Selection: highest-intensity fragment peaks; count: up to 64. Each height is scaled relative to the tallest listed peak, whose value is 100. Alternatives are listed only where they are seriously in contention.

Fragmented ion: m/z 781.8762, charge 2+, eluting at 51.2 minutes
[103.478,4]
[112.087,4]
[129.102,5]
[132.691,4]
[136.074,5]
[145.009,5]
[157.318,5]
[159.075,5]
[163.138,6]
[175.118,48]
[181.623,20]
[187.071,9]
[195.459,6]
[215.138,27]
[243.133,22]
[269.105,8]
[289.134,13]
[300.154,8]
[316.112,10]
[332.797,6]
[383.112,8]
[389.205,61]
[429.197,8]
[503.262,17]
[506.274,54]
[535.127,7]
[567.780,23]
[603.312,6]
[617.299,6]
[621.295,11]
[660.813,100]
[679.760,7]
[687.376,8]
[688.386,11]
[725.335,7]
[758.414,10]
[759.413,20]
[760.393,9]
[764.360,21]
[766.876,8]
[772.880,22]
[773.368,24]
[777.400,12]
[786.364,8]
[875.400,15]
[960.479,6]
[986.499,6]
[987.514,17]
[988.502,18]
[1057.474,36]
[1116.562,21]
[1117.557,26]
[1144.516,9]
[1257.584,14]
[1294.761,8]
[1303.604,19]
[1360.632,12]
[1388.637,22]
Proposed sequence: LEGEEIDRDSIMR
Confidence: 99%
Mods: none
Intensity explained: 69%
Backbone bonds with an ion: 11 of 12
Peak annotations:
  175.12 y1
  506.27 y4
  621.30 y5
  777.40 y6
  389.21 y6++
  503.26 y8++
  567.78 y9++
  660.81 y11++
  725.34 y12++
  243.13 b2
  300.15 b3
  429.20 b4
  1057.47 b9
  1144.52 b10
  1257.58 b11
  1388.64 b12
  289.13 y2-NH3
  875.40 y7-NH3
  987.51 y8-H2O
  1303.60 y11-NH3
  215.14 a2
  1360.63 a12
  772.88 precursor-H2O++
  773.37 precursor-NH3++
  159.08 int. EG-CO
  187.07 int. EG
  316.11 int. EGE
  112.09 immonium R-NH3

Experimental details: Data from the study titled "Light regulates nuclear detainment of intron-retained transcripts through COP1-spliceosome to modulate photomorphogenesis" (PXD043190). Sample origin: Arabidopsis thaliana. Conditions of this sample: genotype: DCS2 overexpression (YFP tag); treatment: immunoprecipitation bait DCS2 (YFP tag). Digestion protease: trypsin. Spectra were recorded on Orbitrap Fusion using HCD fragmentation.